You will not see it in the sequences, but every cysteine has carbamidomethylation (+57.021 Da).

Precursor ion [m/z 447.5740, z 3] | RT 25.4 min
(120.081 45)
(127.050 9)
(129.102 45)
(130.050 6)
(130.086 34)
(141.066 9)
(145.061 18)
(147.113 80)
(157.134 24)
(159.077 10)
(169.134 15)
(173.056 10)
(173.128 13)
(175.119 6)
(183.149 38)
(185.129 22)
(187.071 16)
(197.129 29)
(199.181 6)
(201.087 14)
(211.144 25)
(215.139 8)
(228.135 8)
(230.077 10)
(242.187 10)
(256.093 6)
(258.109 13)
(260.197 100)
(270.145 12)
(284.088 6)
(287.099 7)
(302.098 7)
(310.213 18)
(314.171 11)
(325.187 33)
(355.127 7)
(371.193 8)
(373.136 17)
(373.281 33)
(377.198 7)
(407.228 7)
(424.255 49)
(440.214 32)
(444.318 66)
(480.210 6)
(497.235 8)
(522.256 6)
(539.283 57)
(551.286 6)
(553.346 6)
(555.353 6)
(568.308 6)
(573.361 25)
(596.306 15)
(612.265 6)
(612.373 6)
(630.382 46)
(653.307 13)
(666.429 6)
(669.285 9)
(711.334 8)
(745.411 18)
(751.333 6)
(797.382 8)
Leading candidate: VPINDGN(deam)GEAILK
ID confidence: probable
Alternative assignments: -
Modifications: deamidation on N7; Elemental formula: C58H97N15O21; Theoretical neutral mass: 1339.6983 Da; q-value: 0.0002; Taxon: Bos taurus; Neutral mass: 1339.700 Da; Residues whose order the peaks leave open: V1-P2
Labelled peaks: {"y1-H2O": 129.102, "y1-NH3": 130.086, "internal-DG-CO": 145.061, "y1": 147.113, "internal-AI-CO": 157.134, "internal-GE-CO": 159.077, "a2": 169.134, "internal-DG": 173.056, "internal-PI-CO": 183.149, "internal-AI": 185.129, "internal-GE": 187.071, "b2": 197.129, "internal-EA": 201.087, "internal-PI": 211.144, "internal-IN": 228.135, "internal-ND": 230.077, "y2-H2O": 242.187, "internal-GEA": 258.109, "y2": 260.197, "internal-N(deam)GE-H2O": 284.088, "internal-NDG": 287.099, "internal-N(deam)GE": 302.098, "b3": 310.213, "internal-EAI": 314.171, "internal-PIN": 325.187, "internal-GEAI": 371.193, "internal-N(deam)GEA": 373.136, "y3": 373.281, "b4-NH3": 407.228, "b4": 424.255, "internal-PIND": 440.214, "y4": 444.318, "internal-PINDG": 497.235, "b5-NH3": 522.256, "b5": 539.283, "y5-H2O": 555.353, "a6": 568.308, "y5": 573.361, "b6": 596.306, "internal-PINDGN(deam)": 612.265, "y6-H2O": 612.373, "y6": 630.382, "b7": 711.334, "y7": 745.411, "b8-NH3": 751.333}

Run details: Organism: Homo sapiens. Conditions of this sample: strain: TC-71; material: extracellular vesicles from cell culture medium; health: Ewing sarcoma; medium: IMDM with 10% vesicle-depleted fetal bovine serum; time: 24 h conditioning; extract: RIPA lysate, tryptic digest. The peptides come from proteins digested with trypsin. Spectra from Q Exactive.